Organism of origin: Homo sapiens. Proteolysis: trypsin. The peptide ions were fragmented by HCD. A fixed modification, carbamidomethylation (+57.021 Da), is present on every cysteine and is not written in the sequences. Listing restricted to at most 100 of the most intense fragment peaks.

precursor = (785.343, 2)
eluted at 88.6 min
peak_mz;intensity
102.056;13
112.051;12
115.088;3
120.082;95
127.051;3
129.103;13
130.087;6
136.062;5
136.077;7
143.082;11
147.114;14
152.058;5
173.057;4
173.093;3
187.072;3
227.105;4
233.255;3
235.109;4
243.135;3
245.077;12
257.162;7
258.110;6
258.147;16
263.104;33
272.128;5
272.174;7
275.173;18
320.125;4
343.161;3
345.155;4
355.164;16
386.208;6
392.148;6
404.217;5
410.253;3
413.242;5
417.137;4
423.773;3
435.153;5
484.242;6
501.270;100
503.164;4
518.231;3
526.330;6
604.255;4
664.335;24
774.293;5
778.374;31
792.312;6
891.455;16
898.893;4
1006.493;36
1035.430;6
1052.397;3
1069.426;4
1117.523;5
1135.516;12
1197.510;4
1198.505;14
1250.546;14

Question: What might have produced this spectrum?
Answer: GDFDEN(deam)LNYPEQK
Conf.: 0.99

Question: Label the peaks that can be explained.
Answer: Imm-E (102.056), Imm-F (120.082), y1-H2O (129.103), y1-NH3 (130.087), Imm-Y (136.077), y1 (147.114), b2 (173.057), internal-PE (227.105), internal-DF-CO (235.109), internal-DE (245.077), y2-H2O (257.162), internal-EQ (258.110), y2-NH3 (258.147), internal-DF (263.104), y2 (275.173), b3 (320.125), internal-N(deam)LN (343.161), internal-PEQ (355.164), y3-H2O (386.208), internal-FDE (392.148), y3 (404.217), b4-H2O (417.137), b4 (435.153), y4-NH3 (484.242), y4 (501.270), internal-YPEQ (518.231), y5 (664.335), b7-H2O (774.293), y6 (778.374), b7 (792.312), y7 (891.455), y8 (1006.493), b9-NH3 (1052.397), b9 (1069.426), y9-H2O (1117.523), y9 (1135.516), y10 (1250.546)

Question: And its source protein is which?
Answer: Vacuolar protein sorting-associated protein 29 (VPS29, Q9UBQ0), residues 61 to 73.

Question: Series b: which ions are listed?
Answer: b2, b3, b4, b7 and b9.

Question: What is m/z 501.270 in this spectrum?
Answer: mz=501.270; ion=y4; description=the last 4 residues (PEQK), charge 1+